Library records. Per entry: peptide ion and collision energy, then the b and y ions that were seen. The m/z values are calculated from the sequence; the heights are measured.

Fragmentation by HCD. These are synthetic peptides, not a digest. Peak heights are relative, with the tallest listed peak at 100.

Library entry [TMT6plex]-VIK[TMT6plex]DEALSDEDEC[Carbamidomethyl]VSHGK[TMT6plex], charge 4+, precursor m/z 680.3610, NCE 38
  285.68   45 y3++
  329.20   21 y4++
  329.24   8 b1
  376.28   40 y1
  378.73   8 y5++
  400.29   3 b3++
  433.30   100 y2
  442.32   4 b2
  457.81   34 b4++
  458.75   16 y6++
  522.33   15 b5++
  523.27   14 y7++
  557.85   30 b6++
  570.36   37 y3
  580.78   4 y8++
  614.39   37 b7++
  645.30   3 y9++
  657.39   61 y4
  657.91   15 b8++
  715.42   39 b9++
  756.46   11 y5
  779.94   16 b10++
  837.45   64 b11++
  901.97   41 b12++
  916.49   4 y6
  981.99   17 b13++
  1031.52   5 b14++
  1075.04   4 b15++

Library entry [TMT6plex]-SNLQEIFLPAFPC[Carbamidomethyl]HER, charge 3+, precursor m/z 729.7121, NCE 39
  175.12   7 y1
  304.16   2 y2
  317.20   2 b1
  349.66   10 y5++
  423.19   6 y6++
  431.25   22 b2
  441.22   5 y3
  507.23   8 y8++
  544.33   29 b3
  601.25   5 y4
  672.39   28 b4
  698.30   37 y5
  801.43   100 b5
  845.37   12 y6
  914.51   42 b6
  916.41   9 y7
  1013.46   76 y8
  1061.58   19 b7
  1126.55   7 y9
  1174.67   3 b8
  1273.61   7 y10

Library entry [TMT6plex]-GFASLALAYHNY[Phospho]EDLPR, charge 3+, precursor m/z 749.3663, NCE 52
  175.12   43 y1
  193.13   2 y3++
  272.17   31 y2
  287.19   23 b1
  385.26   37 y3
  434.26   37 b2
  500.28   5 y4
  505.30   47 b3
  592.33   100 b4
  629.33   2 y5
  705.41   48 b5
  776.45   36 b6
  889.53   5 b7
  960.57   2 b8
  986.40   2 y7

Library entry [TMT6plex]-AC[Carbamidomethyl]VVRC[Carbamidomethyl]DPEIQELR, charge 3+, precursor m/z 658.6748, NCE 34
  175.12   6 y1
  288.20   15 y2
  301.21   1 b1
  408.24   3 b5++
  442.75   2 y7++
  461.24   2 b2
  488.26   1 b6++
  545.77   100 b7++
  560.31   4 b3
  658.39   6 y5
  658.82   8 b9++
  715.36   3 b10++
  779.39   5 b11++
  843.91   10 b12++
  884.48   31 y7
  900.45   1 b13++

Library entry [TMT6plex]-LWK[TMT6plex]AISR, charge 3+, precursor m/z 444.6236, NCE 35
  175.12   78 y1
  262.15   9 y2
  343.25   30 b1
  375.24   5 y3
  402.27   12 y5++
  443.80   59 b3++
  446.27   13 y4
  479.32   100 b4++
  495.31   49 y6++
  529.33   8 b2
  535.86   40 b5++
  579.38   46 b6++
  803.53   5 y5
  957.63   3 b4
  989.61   5 y6

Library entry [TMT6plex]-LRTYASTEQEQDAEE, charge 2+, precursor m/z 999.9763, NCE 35
  148.06   3 y1
  277.10   3 y2
  343.25   3 b1
  348.14   1 y3
  499.36   3 b2
  511.80   3 b7++
  576.32   19 b8++
  591.23   2 y5
  600.40   2 b3
  640.35   25 b9++
  704.87   33 b10++
  763.47   3 b4
  768.90   18 b11++
  826.41   100 b12++
  834.50   5 b5
  861.93   17 b13++
  921.54   3 b6
  926.45   11 b14++
  1022.58   3 b7
  1151.63   12 b8
  1279.68   5 b9
  1408.73   5 b10
  1651.81   1 b12

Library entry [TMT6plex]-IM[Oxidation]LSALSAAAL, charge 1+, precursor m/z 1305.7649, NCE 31
  343.25   61 b1
  490.29   43 b2
  603.37   37 b3
  690.41   56 b4
  761.44   94 b5
  874.53   100 b6
  961.56   70 b7
  1032.60   51 b8
  1103.63   75 b9
  1174.67   44 b10

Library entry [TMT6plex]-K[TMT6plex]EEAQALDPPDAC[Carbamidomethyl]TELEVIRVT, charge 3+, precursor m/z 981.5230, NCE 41
  294.22   3 b1++
  358.74   10 b2++
  375.24   6 y3
  423.26   34 b3++
  458.78   26 b4++
  488.32   6 y4
  522.81   100 b5++
  558.33   48 b6++
  614.87   9 b7++
  672.38   53 b8++
  751.88   2 y13++
  800.41   6 y14++
  829.51   12 y7
  845.51   12 b3
  916.55   10 b4
  958.56   7 y8
  1044.61   14 b5
  1059.60   8 y9
  1115.65   8 b6
  1219.64   6 y10
  1228.73   5 b7
  1290.67   18 y11
  1343.76   14 b8
  1405.70   7 y12
  1502.75   8 y13
  1599.80   10 y14

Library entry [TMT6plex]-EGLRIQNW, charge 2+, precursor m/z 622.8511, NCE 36
  205.10   31 y1
  319.14   21 y2
  343.21   62 b4++
  359.21   43 b1
  399.76   10 b5++
  416.23   31 b2
  447.20   5 y3
  463.78   40 b6++
  520.81   52 b7++
  529.32   86 b3
  685.42   10 b4
  716.38   17 y5
  798.50   17 b5
  829.47   14 y6
  886.49   100 y7
  926.56   12 b6
  1040.60   7 b7

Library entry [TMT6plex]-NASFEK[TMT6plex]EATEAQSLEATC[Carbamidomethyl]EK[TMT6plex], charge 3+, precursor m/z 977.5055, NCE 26
  376.28   37 y1
  505.32   27 y2
  632.85   24 b7++
  665.35   50 y3
  718.89   21 b9++
  766.40   64 y4
  783.41   100 b10++
  818.93   50 b11++
  837.43   65 y5
  882.96   84 b12++
  926.48   77 b13++
  983.02   64 b14++
  1077.06   24 y15++
  1079.56   29 y7
  1083.06   64 b16++
  1133.58   28 b17++
  1166.59   22 y8
  1258.63   19 y18++

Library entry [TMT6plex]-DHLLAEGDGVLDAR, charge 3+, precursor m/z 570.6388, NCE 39
  175.12   9 y1
  241.63   16 b2++
  246.16   59 y2
  298.17   29 b3++
  345.20   15 b1
  354.72   14 b4++
  361.18   5 y3
  390.23   8 b5++
  454.76   2 b6++
  474.27   9 y4
  482.26   100 b2
  483.27   17 b7++
  540.78   2 b8++
  569.29   2 b9++
  573.34   2 y5
  595.34   38 b3
  630.36   24 y6
  708.42   8 b4
  745.38   5 y7
  779.46   3 b5
  802.41   17 y8
  931.45   9 y9
  1002.49   12 y10
  1115.57   2 y11

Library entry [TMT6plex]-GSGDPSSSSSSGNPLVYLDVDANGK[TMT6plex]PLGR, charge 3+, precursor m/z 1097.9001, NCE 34
  175.12   5 y1
  232.14   3 y2
  428.78   9 y6++
  442.28   13 y4
  521.32   45 y8++
  546.27   100 b4
  578.84   5 y9++
  628.37   24 y10++
  685.88   3 y11++
  730.36   11 b6
  817.39   7 b7
  823.96   5 y13++
  856.56   3 y6
  873.49   11 y14++
  904.42   5 b8
  978.56   14 y16++
  991.45   10 b9
  1035.58   4 y17++
  1041.64   17 y8
  1156.66   4 y9
  1255.73   11 y10
  1336.58   29 b13
  1370.76   13 y11
  1373.71   21 y25++
  1483.84   12 y12
  1646.91   12 y13
  1745.97   4 y14

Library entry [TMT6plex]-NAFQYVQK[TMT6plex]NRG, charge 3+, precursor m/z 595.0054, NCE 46
  232.14   6 y2
  344.21   53 b1
  346.18   9 y3
  415.25   100 b2
  416.25   11 y5++
  465.79   2 y6++
  547.32   3 y7++
  562.32   81 b3
  611.35   3 y8++
  684.88   5 y9++
  690.38   81 b4
  703.44   8 y4
  720.40   3 y10++
  776.44   4 b9++
  831.50   12 y5
  853.44   23 b5
  930.57   12 y6
  952.51   7 b6
  1080.57   4 b7
  1093.63   13 y7
  1221.69   9 y8
  1368.76   5 y9
  1439.80   3 y10

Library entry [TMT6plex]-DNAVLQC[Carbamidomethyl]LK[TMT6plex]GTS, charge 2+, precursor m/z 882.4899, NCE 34
  345.20   63 b1
  459.24   44 b2
  530.28   91 b3
  621.38   44 y4
  629.35   100 b4
  734.46   21 y5
  742.43   56 b5
  750.93   60 b9++
  779.44   23 b10++
  829.97   26 b11++
  870.49   38 b6
  894.49   36 y6
  1022.55   27 y7
  1030.52   19 b7
  1135.63   32 y8
  1143.60   11 b8
  1234.70   13 y9
  1305.74   6 y10
  1419.78   6 y11